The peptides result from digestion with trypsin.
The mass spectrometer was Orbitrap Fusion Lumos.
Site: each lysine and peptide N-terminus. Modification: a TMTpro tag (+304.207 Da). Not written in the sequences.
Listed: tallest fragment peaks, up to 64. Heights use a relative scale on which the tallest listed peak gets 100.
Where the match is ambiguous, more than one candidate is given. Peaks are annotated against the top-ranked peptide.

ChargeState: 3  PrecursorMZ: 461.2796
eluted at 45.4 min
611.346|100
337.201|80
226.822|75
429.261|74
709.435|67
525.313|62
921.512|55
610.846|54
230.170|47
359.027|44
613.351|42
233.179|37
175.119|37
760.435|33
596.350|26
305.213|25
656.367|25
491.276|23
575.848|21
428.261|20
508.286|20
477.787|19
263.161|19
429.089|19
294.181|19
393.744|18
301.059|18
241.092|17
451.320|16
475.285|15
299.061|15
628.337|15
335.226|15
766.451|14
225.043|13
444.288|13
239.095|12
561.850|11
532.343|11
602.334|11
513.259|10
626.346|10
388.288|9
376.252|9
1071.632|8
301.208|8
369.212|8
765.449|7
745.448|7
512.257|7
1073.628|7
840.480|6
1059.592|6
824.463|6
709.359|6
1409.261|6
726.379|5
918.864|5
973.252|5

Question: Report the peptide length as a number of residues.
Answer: 10 residues.

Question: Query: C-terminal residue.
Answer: R = arginine.

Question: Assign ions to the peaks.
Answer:
* 175.119 = y1 +R
* 428.261 = y4 +PVG
* 525.313 = y5 +P
* 263.161 = y5^2
* 596.350 = y6 +A
* 709.435 = y7 +L
* 824.463 = y8 +D
* 921.512 = y9 +P
* 337.201 = b3^2 +RPD
* 393.744 = b4^2 +L
* 429.261 = b5^2 +A
* 477.787 = b6^2 +P
* 575.848 = b8^2 +PV
* 508.286 = y5-NH3
* 656.367 = b3-NH3
* 294.181 = internal-PPV
* 305.213 = intact tag

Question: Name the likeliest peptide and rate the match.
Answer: {"RPDLAPPVGR": "99%"}

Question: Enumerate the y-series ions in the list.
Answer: y1, y4, y5, y6, y7, y8 and y9.

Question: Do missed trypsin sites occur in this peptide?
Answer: Zero.

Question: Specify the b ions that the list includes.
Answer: b3, b4, b5, b6 and b8.

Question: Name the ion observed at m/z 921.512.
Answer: Ion: y9. m/z: 921.512. Corresponds to the last 9 residues (PDLAPPVGR), charge 1+.